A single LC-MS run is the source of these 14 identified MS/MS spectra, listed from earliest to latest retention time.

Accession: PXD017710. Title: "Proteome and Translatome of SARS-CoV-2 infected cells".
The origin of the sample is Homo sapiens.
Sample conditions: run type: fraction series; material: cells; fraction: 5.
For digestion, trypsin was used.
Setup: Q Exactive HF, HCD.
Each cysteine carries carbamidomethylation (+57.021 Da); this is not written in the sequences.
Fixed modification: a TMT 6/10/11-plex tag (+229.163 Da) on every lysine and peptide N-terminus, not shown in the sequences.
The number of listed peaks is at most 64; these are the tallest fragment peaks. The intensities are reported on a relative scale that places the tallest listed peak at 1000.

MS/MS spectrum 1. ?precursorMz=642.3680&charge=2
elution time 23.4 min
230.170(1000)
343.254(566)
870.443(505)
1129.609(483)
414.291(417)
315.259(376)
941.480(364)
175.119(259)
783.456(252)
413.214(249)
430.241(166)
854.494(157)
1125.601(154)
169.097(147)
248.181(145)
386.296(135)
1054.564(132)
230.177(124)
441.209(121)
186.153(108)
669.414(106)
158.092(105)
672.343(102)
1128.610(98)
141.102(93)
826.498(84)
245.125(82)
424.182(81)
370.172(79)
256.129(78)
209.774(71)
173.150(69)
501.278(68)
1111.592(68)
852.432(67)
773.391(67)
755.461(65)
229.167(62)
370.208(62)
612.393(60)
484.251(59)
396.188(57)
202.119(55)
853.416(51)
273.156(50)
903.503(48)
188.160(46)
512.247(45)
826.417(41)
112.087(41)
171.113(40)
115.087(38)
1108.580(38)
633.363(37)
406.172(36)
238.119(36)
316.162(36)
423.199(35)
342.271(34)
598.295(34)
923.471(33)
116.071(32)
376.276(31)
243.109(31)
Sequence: LAPTGNAPASR
Chance of being right: 99%
Could also be: nothing close
Modifications: only the fixed ones | Intensity explained: 73% | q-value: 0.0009 | Order taken from the database: P8-S10
Assignments:
112.087 imm(R-NH3)
141.102 internal AP-CO
158.092 y1-NH3
169.097 internal AP
175.119 y1
230.170 whole tag
238.119 internal PTG-H2O
243.109 internal GNA
245.125 y2-NH3
256.129 internal PTG
315.259 a1
316.162 y3-NH3
343.254 b1
370.172 internal PTGN
386.296 a2
413.214 y4-NH3
414.291 b2
430.241 y4
441.209 internal PTGNA
484.251 y5-NH3
501.278 y5
598.295 y6-NH3
612.393 b4
633.363 precursor-H2O++
669.414 b5
672.343 y7
755.461 a6
773.391 y8
783.456 b6
826.498 a7
852.432 y9-H2O
853.416 y9-NH3
854.494 b7
870.443 y9
923.471 y10-H2O
941.480 y10

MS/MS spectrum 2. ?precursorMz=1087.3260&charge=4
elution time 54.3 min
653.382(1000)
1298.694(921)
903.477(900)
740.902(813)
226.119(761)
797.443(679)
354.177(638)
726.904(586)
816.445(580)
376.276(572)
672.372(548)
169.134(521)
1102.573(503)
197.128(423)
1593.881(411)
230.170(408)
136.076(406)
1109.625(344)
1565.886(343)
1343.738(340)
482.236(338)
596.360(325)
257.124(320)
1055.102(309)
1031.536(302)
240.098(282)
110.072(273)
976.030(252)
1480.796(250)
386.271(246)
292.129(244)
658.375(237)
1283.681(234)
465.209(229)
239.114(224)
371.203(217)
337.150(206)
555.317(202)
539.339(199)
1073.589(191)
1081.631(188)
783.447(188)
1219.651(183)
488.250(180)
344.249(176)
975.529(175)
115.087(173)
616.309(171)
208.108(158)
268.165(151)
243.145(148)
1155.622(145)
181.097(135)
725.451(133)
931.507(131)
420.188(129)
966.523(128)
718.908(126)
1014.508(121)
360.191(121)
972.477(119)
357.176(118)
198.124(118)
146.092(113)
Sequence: RPLEQQQPHHIPTSAPVYQQPQQQPVAQSYGGYK picked at isotope +2
Chance of being right: 95%
Could also be: nothing close
Modifications: only the fixed ones | Intensity explained: 79% | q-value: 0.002 | Order taken from the database: P2-E4, P8-H9, P12-A15, P16-V17, Y18-Q24, P25-V26
Assignments:
110.072 imm(H)
136.076 imm(Y)
169.134 internal PV-CO
197.128 internal PV
198.124 internal QP-CO
226.119 internal QP
230.170 whole tag
257.124 internal QQ
268.165 internal APV
292.129 internal YQ
354.177 internal QQP
357.176 internal PTSA
360.191 internal PVY
376.276 y1
386.271 b1
420.188 internal YQQ
482.236 internal QQQP
488.250 internal PVYQ
539.339 y2
555.317 b7++
596.360 y3
616.309 internal PVYQQ
653.382 y4
672.372 b9++
725.451 b4
740.902 b10++
797.443 b11++
816.445 y5
903.477 y6
966.523 b15-H2O++
975.529 b15++
976.030 b15++ M+1
1014.508 y7-NH3
1031.536 y7
1073.589 b17++
1081.631 a7
1102.573 y8
1109.625 b7
1298.694 y10
1343.738 b9
1480.796 b10
1565.886 a11
1593.881 b11

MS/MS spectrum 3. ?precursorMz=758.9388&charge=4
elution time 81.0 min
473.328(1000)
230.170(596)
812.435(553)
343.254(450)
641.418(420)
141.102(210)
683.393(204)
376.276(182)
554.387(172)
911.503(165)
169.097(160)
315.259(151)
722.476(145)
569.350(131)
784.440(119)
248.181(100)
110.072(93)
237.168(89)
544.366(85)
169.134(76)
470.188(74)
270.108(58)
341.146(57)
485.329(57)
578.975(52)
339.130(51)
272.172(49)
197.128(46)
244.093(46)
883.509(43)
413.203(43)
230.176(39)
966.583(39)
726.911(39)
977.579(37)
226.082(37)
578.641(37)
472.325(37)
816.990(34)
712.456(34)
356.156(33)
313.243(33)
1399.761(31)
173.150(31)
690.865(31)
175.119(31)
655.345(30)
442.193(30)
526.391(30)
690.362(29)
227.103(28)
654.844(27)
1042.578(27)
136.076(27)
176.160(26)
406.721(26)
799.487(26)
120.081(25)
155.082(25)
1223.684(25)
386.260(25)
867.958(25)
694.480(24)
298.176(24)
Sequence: IPENEVPAPVKPVTDSTSAPAPK picked at isotope +1
Chance of being right: 99%
Could also be: nothing close
Modifications: only the fixed ones | Intensity explained: 82% | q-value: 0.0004 | Order taken from the database: P2-E3, P7-K11, P12-T17
Assignments:
141.102 internal PA-CO
169.097 internal PA
169.134 internal VP-CO
197.128 internal VP
226.082 internal EN-H2O
227.103 internal PE
230.170 whole tag
237.168 y2++
244.093 internal EN
298.176 internal PVT
315.259 a1
341.146 internal PEN
343.254 b1
376.276 y1
413.203 internal PVTD
470.188 internal PENE
473.328 y2
544.366 y3
554.387 internal PVK
569.350 b3
641.418 y4
683.393 b4
712.456 y5
722.476 internal PAPVK
784.440 a5
799.487 y6
812.435 b5
816.990 b11++
883.509 y7-NH3
911.503 b6
1223.684 y20-NH3++
1399.761 y12

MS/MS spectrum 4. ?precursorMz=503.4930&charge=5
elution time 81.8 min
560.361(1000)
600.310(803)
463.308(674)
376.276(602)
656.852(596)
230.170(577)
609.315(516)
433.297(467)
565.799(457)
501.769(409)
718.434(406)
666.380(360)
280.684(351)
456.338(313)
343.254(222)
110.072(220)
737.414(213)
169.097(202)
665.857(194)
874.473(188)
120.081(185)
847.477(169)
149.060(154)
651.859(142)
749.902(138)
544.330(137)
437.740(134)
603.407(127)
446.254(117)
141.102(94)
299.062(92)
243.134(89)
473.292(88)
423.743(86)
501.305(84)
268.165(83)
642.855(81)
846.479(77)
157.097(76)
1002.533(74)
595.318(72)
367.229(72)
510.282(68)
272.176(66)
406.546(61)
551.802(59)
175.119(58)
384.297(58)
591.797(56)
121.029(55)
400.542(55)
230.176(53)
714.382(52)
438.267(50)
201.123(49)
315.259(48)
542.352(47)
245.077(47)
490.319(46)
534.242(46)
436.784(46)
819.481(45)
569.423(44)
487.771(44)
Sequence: HALDAHQQSIPAVLEIPSK picked at isotope +1
Chance of being right: 99%
Could also be: nothing close
Modifications: only the fixed ones | Intensity explained: 70% | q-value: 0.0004 | Order taken from the database: L3-D4, V13-I16
Assignments:
110.072 imm(H)
141.102 internal PA-CO
169.097 internal PA
201.123 internal SI
230.170 whole tag
243.134 internal LE
268.165 internal PAV
280.684 y3++
367.229 b1
376.276 y1
406.546 b9+++
437.740 b6++
438.267 b2
463.308 y2
501.769 b7++
542.352 y3-H2O
560.361 y3
565.799 b8++
600.310 b9-H2O++
609.315 b9++
656.852 b10-H2O++
665.857 b10++
666.380 b4
714.382 b11++
737.414 b5
749.902 b12++
846.479 a6
847.477 a6 M+1
874.473 b6
1002.533 b7

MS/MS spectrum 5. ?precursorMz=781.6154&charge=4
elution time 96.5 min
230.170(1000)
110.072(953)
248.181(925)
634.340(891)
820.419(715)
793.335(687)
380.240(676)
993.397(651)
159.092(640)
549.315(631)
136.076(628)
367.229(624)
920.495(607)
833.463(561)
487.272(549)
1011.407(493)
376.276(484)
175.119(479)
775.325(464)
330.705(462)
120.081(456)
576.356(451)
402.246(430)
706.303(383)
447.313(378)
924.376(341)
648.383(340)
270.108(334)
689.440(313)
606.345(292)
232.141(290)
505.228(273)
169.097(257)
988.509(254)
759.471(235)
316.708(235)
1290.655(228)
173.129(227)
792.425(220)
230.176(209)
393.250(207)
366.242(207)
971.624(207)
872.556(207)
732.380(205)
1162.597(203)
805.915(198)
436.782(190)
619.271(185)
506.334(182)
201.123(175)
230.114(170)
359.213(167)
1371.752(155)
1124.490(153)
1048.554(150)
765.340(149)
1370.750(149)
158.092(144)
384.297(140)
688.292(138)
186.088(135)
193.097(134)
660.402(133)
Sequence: CDNSSMSLQMGYTQGANQSGQVFGLGR picked at isotope +1
Chance of being right: 99%
Could also be: nothing close
Modifications: only the fixed ones | Intensity explained: 43% | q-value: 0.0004 | Order taken from the database: C1-D2, Q9-Q14, G15-A16, G20-Q21, G24-L25
Assignments:
120.081 imm(F)
136.076 imm(Y)
158.092 y1-NH3
175.119 y1
230.170 whole tag
232.141 y2
402.246 y4
505.228 b2
549.315 y5
619.271 b3
648.383 y6
688.292 b4-H2O
706.303 b4
765.340 a5
775.325 b5-H2O
793.335 b5
833.463 y8
920.495 y9
924.376 b6
993.397 b7-H2O
1011.407 b7
1048.554 y10
1124.490 b8
1162.597 y11
1290.655 y13

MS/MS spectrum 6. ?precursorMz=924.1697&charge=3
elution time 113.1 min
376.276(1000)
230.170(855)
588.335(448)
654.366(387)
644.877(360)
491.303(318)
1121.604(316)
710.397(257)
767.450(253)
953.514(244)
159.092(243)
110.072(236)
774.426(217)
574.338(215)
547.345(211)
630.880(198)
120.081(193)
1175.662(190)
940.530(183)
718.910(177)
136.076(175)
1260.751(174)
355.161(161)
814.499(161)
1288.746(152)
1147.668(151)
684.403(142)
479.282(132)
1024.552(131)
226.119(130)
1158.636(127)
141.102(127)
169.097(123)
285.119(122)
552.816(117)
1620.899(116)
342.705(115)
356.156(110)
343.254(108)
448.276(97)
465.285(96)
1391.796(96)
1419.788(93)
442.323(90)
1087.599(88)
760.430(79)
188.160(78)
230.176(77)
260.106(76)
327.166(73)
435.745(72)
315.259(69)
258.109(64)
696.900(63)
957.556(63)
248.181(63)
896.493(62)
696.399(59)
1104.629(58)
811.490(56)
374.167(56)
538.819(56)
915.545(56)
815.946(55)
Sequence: LVTREEFAIMQTPAGELYDK picked at isotope +1
Chance of being right: 99%
Could also be: nothing close
Modifications: only the fixed ones | Intensity explained: 73% | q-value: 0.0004 | Order taken from the database: T3-E6
Assignments:
120.081 imm(F)
136.076 imm(Y)
141.102 internal PA-CO
169.097 internal PA
226.119 internal PAG
230.170 whole tag
258.109 internal AGE
260.106 internal MQ
315.259 a1
327.166 internal QTP
343.254 b1
355.161 internal PAGE
376.276 y1
442.323 b2
479.282 b6++
491.303 y2
552.816 b7++
588.335 b8++
644.877 b9++
654.366 y3
710.397 b10++
767.450 y4
774.426 b11++
811.490 b5-NH3
815.946 b12-H2O++
896.493 y5
940.530 b6-NH3
953.514 y6
957.556 b6
1024.552 y7
1087.599 b7-NH3
1104.629 b7
1121.604 y8
1147.668 a8
1158.636 b8-NH3
1175.662 b8
1260.751 a9
1288.746 b9
1391.796 a10
1419.788 b10

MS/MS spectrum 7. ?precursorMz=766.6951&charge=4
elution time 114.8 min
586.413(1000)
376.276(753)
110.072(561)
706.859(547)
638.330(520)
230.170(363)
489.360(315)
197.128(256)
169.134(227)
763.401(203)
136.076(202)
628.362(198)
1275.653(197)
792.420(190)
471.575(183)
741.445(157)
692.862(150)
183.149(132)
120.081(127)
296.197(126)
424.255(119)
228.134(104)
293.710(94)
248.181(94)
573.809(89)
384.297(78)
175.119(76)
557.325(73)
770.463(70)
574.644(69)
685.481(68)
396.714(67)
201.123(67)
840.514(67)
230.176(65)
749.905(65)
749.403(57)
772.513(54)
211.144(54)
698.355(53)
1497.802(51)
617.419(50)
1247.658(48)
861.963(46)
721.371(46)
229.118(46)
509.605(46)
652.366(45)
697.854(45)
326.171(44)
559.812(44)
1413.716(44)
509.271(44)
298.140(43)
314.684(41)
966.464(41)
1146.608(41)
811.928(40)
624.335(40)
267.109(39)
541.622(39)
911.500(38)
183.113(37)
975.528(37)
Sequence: RYQDTPGVEHIPVVQIDLSVPLK picked at isotope +2
Chance of being right: 99%
Could also be: nothing close
Modifications: only the fixed ones | Intensity explained: 79% | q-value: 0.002 | Order taken from the database: R1-D4, T5-V8, V14-L18
Assignments:
110.072 imm(H)
136.076 imm(Y)
169.134 internal PV-CO
183.113 internal LS-H2O
183.149 internal IP-CO
197.128 internal PV
201.123 internal LS
211.144 internal IP
228.134 internal VQ
229.118 internal VE
230.170 whole tag
267.109 internal EH
293.710 y3++
296.197 internal PVV
376.276 y1
396.714 b4++
424.255 internal PVVQ
471.575 b10+++
489.360 y2
509.271 b11+++
509.605 b11+++ M+1
541.622 b12+++
573.809 b8++
574.644 b13+++
586.413 y3
638.330 b9++
652.366 internal PVVQID
685.481 y4
697.854 b10-H2O++
698.355 b10-H2O++ M+1
706.859 b10++
763.401 b11++
772.513 y5
792.420 b4
811.928 b12++
1146.608 b8
1247.658 a9
1275.653 b9

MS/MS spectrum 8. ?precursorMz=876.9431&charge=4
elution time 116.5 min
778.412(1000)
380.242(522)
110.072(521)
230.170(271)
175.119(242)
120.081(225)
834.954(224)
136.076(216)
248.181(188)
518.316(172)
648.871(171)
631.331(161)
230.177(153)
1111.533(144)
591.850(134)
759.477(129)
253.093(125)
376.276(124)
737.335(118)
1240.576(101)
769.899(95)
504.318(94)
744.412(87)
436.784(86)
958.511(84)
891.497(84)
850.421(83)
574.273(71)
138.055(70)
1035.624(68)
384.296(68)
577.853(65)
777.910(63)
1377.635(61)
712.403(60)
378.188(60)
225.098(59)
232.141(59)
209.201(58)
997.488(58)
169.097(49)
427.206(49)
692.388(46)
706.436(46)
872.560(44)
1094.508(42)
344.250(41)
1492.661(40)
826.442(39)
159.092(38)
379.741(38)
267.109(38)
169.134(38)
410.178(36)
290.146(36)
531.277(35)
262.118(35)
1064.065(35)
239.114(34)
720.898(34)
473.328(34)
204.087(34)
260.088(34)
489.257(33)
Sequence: KGDLYFNSGDLLMVDHENFIYFHDR picked at isotope +1
Chance of being right: 99%
Could also be: nothing close
Modifications: only the fixed ones | Intensity explained: 76% | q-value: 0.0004 | Order taken from the database: K1-D3, M13-V14
Assignments:
110.072 imm(H)
120.081 imm(F)
136.076 imm(Y)
175.119 y1
225.098 internal DH-CO
230.170 whole tag
239.114 internal HE-CO
253.093 internal DH
260.088 internal SGD
262.118 internal FN
267.109 internal HE
290.146 y2
380.242 b3++
410.178 y3-NH3
427.206 y3
436.784 b4++
518.316 b5++
574.273 y4
591.850 b6++
648.871 b7++
692.388 b8++
720.898 b9++
737.335 y5
759.477 b3
769.899 b10-NH3++
778.412 b10++
826.442 b11-NH3++
834.954 b11++
850.421 y6
872.560 b4
891.497 b12++
997.488 y7
1035.624 b5
1064.065 b15++
1094.508 y8-NH3
1111.533 y8
1240.576 y9
1377.635 y10
1492.661 y11

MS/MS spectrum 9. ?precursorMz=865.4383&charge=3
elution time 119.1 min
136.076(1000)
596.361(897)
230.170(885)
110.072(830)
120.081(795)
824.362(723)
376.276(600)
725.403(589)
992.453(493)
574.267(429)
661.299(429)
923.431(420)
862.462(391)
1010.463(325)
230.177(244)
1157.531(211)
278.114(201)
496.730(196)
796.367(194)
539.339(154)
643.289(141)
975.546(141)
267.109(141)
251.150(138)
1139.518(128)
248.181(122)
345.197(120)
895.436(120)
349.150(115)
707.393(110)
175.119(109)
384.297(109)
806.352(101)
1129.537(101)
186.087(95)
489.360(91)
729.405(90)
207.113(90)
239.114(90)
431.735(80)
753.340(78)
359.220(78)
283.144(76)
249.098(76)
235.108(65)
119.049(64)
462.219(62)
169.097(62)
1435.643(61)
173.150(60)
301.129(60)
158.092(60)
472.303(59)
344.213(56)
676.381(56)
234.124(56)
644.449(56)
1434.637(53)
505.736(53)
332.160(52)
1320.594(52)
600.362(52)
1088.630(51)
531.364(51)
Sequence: DNDSYVSFYNALLHEGYK picked at isotope +1
Chance of being right: 99%
Could also be: nothing close
Modifications: only the fixed ones | Intensity explained: 85% | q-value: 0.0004 | Order taken from the database: N2-D3
Assignments:
110.072 imm(H)
120.081 imm(F)
136.076 imm(Y)
158.092 internal NA-CO
186.087 internal NA
207.113 internal SF-CO
230.170 whole tag
235.108 internal SF
239.114 internal HE-CO
249.098 internal HE-H2O
251.150 internal LH
267.109 internal HE
278.114 internal YN
345.197 b1
349.150 internal YNA
376.276 y1
431.735 y5++
539.339 y2
574.267 b3
596.361 y3
643.289 b4-H2O
661.299 b4
707.393 y4-H2O
725.403 y4
796.367 a5
806.352 b5-H2O
824.362 b5
862.462 y5
895.436 a6
923.431 b6
975.546 y6
992.453 b7-H2O
1010.463 b7
1088.630 y7
1129.537 a8
1139.518 b8-H2O
1157.531 b8
1320.594 b9
1434.637 b10
1435.643 b10 M+1

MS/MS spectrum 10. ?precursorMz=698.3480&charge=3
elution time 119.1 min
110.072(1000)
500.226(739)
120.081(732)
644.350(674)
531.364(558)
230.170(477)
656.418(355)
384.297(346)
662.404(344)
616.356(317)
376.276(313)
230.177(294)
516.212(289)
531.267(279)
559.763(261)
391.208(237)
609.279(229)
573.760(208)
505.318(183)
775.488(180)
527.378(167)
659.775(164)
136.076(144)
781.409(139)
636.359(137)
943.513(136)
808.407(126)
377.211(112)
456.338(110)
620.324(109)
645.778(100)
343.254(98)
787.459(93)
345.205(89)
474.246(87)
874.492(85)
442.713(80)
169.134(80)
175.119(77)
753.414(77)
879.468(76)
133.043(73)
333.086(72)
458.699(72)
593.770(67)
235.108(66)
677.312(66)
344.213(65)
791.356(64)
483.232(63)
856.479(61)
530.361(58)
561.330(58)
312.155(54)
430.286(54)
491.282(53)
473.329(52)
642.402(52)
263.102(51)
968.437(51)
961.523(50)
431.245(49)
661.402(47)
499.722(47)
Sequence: LLAEMSSFCGDM(ox)EK picked at isotope +1
Chance of being right: 90%
Could also be: LLAEM(ox)SSFCGDMEK picked at isotope +1, 10%
The peaks do not settle the modification site.
Modifications: oxidation on M12 | Intensity explained: 26% | Order taken from the database: F8-M12
Assignments, taking the likeliest candidate:
120.081 imm(F)
133.043 imm(C(cam))
230.170 whole tag
333.086 internal CGD
343.254 b1
376.276 y1
456.338 b2
505.318 y2
527.378 b3
656.418 b4
787.459 b5
856.479 b6-H2O
874.492 b6
943.513 b7-H2O
961.523 b7

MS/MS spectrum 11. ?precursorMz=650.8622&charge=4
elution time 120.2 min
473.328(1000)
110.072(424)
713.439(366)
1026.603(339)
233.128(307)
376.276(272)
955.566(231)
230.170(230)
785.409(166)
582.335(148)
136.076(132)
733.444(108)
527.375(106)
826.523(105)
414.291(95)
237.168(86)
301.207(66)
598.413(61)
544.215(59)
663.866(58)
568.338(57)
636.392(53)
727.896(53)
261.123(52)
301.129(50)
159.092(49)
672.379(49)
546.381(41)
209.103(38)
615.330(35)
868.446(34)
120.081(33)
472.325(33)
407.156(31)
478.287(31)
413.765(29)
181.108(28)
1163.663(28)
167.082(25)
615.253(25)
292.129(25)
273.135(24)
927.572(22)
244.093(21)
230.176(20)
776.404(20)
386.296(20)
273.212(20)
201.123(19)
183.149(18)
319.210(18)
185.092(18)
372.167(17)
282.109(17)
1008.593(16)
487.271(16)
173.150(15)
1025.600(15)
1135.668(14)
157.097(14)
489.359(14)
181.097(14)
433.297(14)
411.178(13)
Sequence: ALLADIEAHYQDPSLPYPK picked at isotope +1
Chance of being right: 99%
Could also be: nothing close
Modifications: only the fixed ones | Intensity explained: 90% | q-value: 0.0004 | Order taken from the database: P13-L15
Assignments:
110.072 imm(H)
136.076 imm(Y)
157.097 internal PS-CO
167.082 internal PS-H2O
181.108 internal AH-CO
185.092 internal PS
201.123 internal SL
209.103 internal AH
230.170 whole tag
233.128 internal PY-CO
237.168 y2++
244.093 internal QD
261.123 internal PY
273.135 internal HY-CO
273.212 a1
292.129 internal YQ
301.129 internal HY
301.207 b1
372.167 internal AHY
376.276 y1
386.296 a2
407.156 internal YQD
414.291 b2
473.328 y2
527.375 b3
544.215 internal HYQD
582.335 b9++
598.413 b4
636.392 y3
663.866 b10++
713.439 b5
727.896 b11++
733.444 y4
776.404 b12-H2O++
785.409 b12++
826.523 b6
868.446 b14-H2O++
927.572 a7
955.566 b7
1008.593 b8-H2O
1026.603 b8
1135.668 a9
1163.663 b9

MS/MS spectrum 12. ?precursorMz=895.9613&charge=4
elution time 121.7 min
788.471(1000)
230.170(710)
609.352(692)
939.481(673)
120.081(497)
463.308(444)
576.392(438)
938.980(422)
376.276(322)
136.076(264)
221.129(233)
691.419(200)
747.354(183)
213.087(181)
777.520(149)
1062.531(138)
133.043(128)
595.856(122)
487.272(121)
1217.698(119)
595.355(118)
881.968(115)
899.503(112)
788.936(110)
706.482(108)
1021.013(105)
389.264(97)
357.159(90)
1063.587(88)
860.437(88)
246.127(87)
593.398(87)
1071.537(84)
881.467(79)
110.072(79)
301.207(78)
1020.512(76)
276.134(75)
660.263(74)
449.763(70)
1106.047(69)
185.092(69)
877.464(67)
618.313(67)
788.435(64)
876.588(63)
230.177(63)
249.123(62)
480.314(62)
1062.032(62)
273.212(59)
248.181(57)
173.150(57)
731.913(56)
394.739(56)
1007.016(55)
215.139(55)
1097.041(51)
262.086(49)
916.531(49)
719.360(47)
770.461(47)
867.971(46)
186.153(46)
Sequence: AGEMELKPFNGEDYTCITFQPDLSK picked at isotope +3
Chance of being right: 95%
Could also be: nothing close
Modifications: only the fixed ones | Intensity explained: 82% | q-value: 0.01 | Order taken from the database: G2-E3, P8-N10, G11-E12, T15-F19
Assignments:
120.081 imm(F)
133.043 imm(C(cam))
136.076 imm(Y)
185.092 internal PD-CO
213.087 internal PD
215.139 internal IT
221.129 internal TF-CO
230.170 whole tag
249.123 internal TF
262.086 internal TC
273.212 a1
276.134 internal FQ
301.207 b1
376.276 y1
394.739 y5++
449.763 y6-H2O++
463.308 y2
487.272 b3
576.392 y3
609.352 b7++
618.313 b4
660.263 internal PFNGED
691.419 y4
719.360 a5
747.354 b5
770.461 y5-H2O
788.435 b10++
788.471 y5
788.936 b10++ M+1
860.437 b6
881.467 b12++
881.968 b12++ M+1
899.503 y6-NH3
916.531 y6
938.980 b13++
939.481 b13++ M+1
1020.512 b14++
1021.013 b14++ M+1
1062.032 b15-H2O++
1062.531 b15-NH3++
1217.698 b7

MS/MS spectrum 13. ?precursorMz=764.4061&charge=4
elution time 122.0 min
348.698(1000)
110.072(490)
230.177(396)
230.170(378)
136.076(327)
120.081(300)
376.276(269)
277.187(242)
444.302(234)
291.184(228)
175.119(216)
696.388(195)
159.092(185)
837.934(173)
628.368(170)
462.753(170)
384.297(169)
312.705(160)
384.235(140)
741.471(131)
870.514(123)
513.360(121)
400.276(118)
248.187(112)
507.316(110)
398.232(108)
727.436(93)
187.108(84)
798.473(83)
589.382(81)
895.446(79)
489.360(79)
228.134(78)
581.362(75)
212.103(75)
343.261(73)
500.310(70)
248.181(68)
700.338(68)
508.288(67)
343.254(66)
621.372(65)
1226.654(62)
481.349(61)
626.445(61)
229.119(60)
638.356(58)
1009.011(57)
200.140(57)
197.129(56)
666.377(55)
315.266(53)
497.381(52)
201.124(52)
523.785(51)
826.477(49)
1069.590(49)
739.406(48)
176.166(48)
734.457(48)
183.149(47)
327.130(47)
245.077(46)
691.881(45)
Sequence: LTHDVELNLDYERYNSQLLSFVR picked at isotope +1
Chance of being right: 99%
Could also be: nothing close
Modifications: only the fixed ones | Intensity explained: 54% | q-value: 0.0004 | Order taken from the database: N8-L9, Y11-E12, Y14-Q17, S20-V22
Assignments:
110.072 imm(H)
120.081 imm(F)
136.076 imm(Y)
175.119 y1
200.140 internal LN-CO
201.124 internal LS
228.134 internal LN
229.119 internal VE
230.170 whole tag
291.184 b3++
343.254 b1
348.698 b4++
398.232 b5++
444.302 b2
462.753 b6++
508.288 y4
523.785 y9-NH3++
581.362 b3
621.372 y5
691.881 y11++
696.388 b4
734.457 y6
837.934 y13++
895.446 y14++
1009.011 y16++
1226.654 y10

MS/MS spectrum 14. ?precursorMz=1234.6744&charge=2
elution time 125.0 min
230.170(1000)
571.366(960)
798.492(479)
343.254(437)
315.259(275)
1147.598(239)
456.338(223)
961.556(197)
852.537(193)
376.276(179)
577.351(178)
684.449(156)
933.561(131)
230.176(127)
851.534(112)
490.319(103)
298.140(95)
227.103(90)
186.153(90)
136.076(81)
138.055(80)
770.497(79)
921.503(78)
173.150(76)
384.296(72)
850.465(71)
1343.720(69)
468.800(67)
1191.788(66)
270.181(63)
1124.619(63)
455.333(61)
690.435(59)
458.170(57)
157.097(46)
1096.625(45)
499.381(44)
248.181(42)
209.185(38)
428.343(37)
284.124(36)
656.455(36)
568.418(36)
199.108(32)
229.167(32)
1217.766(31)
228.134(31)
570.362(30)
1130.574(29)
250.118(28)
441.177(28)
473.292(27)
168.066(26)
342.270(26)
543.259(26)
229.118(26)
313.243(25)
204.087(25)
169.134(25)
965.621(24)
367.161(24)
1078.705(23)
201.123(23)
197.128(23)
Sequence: IIDINYYPVPEACLSNK picked at isotope +1
Chance of being right: 99%
Could also be: nothing close
Modifications: only the fixed ones | Intensity explained: 78% | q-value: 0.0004 | Order taken from the database: P8-V9, P10-E11
Assignments:
136.076 imm(Y)
169.134 internal PV-CO
197.128 internal PV
199.108 internal PE-CO
201.123 internal LS
227.103 internal PE
228.134 internal IN
229.118 internal ID
230.170 whole tag
298.140 internal PEA
315.259 a1
343.254 b1
376.276 y1
428.343 a2
441.177 internal NYY
456.338 b2
458.170 internal PEAC
473.292 y2-NH3
490.319 y2
571.366 b3
577.351 y3
656.455 a4
684.449 b4
690.435 y4
770.497 a5
798.492 b5
850.465 y5
921.503 y6
933.561 a6
961.556 b6
1096.625 a7
1124.619 b7
1130.574 y8-NH3
1147.598 y8
1343.720 y10